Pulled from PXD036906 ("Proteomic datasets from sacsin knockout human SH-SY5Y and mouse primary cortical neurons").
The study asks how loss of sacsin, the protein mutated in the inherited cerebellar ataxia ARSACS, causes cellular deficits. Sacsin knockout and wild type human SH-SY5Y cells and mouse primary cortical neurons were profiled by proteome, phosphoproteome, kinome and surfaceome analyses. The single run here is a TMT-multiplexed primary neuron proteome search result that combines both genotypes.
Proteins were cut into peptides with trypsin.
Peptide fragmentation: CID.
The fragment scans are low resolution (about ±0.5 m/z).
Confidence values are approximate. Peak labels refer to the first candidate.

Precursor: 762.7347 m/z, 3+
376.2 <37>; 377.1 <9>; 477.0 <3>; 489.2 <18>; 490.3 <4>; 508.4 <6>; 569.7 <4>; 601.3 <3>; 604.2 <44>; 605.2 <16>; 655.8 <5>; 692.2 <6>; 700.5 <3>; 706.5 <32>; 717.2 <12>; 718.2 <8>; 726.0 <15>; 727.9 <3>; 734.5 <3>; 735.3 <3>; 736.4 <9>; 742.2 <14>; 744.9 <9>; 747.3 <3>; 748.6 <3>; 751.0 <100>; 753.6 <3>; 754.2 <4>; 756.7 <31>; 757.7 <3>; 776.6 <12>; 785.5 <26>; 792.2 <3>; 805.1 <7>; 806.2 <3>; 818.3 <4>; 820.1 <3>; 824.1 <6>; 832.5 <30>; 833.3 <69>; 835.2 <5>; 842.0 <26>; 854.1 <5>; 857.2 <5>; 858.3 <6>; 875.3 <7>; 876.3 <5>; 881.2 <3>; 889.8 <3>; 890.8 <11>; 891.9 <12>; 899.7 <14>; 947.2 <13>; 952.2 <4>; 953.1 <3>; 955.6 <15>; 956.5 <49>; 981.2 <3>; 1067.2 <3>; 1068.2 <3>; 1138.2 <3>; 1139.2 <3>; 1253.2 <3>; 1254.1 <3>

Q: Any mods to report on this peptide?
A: Yes, specifically a TMT 6/10/11-plex tag on the N-terminus and a TMT 6/10/11-plex tag on K17.

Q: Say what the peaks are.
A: 376.2 = y1 +K[+229.1629], 489.2 = y2 +I, 604.2 = y3 +D, 717.2 = y4 +I, 818.3 = y5 +T, 875.3 = y6 +G, 692.2 = b4, 569.7 = b8^2+, 655.8 = b10^2+ +DG, 706.5 = b11^2+ +T, 785.5 = b13^2+ +GT, 842.0 = b14^2+ +I, 899.7 = b15^2+ +D, 956.5 = b16^2+ +I, 726.0 = b12-H2O^2+, 890.8 = b15-H2O^2+ or b15-NH3^2+, 756.7 = precursor-H2O^3+, 377.1 = y1 13C, 490.3 = y2 13C, 605.2 = y3 13C

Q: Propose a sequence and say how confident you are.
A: [+229.1629]-EAFDLFDADGTGTIDIK[+229.1629]
Confidence: 0.99

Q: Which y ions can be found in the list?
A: y1, y2, y3, y4, y5 and y6.

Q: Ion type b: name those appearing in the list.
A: b4, b8, b10, b11, b13, b14, b15 and b16.